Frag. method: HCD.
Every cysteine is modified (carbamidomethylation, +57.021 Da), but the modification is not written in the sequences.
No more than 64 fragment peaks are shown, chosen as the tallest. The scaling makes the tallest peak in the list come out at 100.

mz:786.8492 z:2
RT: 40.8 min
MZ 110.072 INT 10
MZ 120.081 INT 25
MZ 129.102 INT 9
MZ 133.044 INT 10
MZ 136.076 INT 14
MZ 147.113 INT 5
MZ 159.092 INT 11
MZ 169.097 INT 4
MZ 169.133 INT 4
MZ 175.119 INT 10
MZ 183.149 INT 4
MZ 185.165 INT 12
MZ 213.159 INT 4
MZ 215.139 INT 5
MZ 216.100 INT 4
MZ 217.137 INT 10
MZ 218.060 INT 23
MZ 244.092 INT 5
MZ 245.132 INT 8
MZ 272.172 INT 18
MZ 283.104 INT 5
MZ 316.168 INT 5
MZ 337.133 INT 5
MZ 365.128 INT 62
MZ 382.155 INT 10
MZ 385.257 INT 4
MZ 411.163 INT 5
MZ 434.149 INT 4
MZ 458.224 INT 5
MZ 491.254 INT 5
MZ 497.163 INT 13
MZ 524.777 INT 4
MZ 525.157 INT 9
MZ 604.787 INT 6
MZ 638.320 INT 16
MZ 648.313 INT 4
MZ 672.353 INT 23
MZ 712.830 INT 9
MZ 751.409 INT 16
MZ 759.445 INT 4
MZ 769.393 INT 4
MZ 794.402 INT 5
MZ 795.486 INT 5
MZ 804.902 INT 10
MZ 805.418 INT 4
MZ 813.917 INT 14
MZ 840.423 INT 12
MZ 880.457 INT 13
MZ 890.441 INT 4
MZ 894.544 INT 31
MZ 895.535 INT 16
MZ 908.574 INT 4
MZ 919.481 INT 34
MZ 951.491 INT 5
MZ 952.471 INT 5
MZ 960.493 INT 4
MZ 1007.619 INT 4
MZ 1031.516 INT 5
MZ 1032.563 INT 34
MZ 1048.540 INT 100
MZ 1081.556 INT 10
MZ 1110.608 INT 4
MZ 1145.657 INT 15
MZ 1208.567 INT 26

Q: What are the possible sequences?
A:
  CGFCPAELFTNTR (near certain)

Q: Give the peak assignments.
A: 1048.54 [y_9], 365.13 [b_3], 1208.57 [y_10], 120.08 [imm F], 218.06 [b_2], 638.32 [y_5], 751.41 [y_6], 497.16 [a_4], 880.46 [y_7], 133.04 [a_1], 175.12 [y_1], 525.16 [b_4], 604.79 [y_10++], 337.13 [a_3], 491.25 [y_4], 951.49 [y_8], 1031.52 [y_9-NH3], 169.10 [int. PA], 216.10 [int. TN], 524.78 [y_9++]

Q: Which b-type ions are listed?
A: b2, b3 and b4.

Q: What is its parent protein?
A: Luc7-like protein 3 (LUC7L3, O95232), residues 40 to 52.

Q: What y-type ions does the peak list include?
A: y1, y4, y5, y6, y7, y8, y9 and y10.

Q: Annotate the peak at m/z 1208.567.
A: It is y_10 at m/z 1208.567: the last 10 residues (CPAELFTNTR), charge 1+.